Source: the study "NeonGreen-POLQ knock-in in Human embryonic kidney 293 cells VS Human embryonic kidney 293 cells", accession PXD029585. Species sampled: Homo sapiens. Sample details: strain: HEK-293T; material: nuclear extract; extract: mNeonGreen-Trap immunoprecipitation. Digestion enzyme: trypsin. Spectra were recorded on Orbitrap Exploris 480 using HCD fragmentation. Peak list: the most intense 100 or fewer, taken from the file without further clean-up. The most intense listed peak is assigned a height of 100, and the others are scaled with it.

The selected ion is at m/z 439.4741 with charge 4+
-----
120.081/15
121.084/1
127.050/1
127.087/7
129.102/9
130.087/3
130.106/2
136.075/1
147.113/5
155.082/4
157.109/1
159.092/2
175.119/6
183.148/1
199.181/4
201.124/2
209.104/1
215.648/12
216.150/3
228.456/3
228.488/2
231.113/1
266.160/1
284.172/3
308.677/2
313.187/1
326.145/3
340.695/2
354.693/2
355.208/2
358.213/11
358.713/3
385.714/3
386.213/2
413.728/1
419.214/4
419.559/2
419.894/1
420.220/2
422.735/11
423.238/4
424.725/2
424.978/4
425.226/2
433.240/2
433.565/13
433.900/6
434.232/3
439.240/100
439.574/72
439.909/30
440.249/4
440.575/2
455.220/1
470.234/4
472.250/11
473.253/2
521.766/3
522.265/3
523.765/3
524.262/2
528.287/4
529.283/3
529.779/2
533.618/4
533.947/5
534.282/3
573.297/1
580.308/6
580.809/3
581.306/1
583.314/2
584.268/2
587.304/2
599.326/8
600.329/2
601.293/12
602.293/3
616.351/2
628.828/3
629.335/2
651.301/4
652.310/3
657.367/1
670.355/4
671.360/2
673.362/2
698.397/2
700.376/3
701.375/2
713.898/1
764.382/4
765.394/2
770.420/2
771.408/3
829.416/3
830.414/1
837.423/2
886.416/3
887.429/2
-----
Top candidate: KGHNGTIEFTSLDAHK
Assignment confidence: confident, 99%
Share of listed intensity explained: 12%; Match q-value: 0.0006; From protein: Serine/threonine-protein kinase VRK2 (VRK2, Q86Y07); Residues: 208-223; Observed mass: 1753.867 Da; Stretches of unproven order: K1-I7
Peak assignments: 147.11 [y1 +K], 284.17 [y2 +H], 355.21 [y3 +A], 470.23 [y4 +D], 583.31 [y5 +L], 670.36 [y6 +S], 771.41 [y7 +T], 354.69 [b7++], 837.42 [b8 +E], 419.21 [b8++], 129.10 [y1-H2O], 130.09 [y1-NH3], 266.16 [y2-H2O], 120.08 [imm F], 121.08 [imm F iso1], 130.11 [y1-H2O iso1], 671.36 [y6 iso1]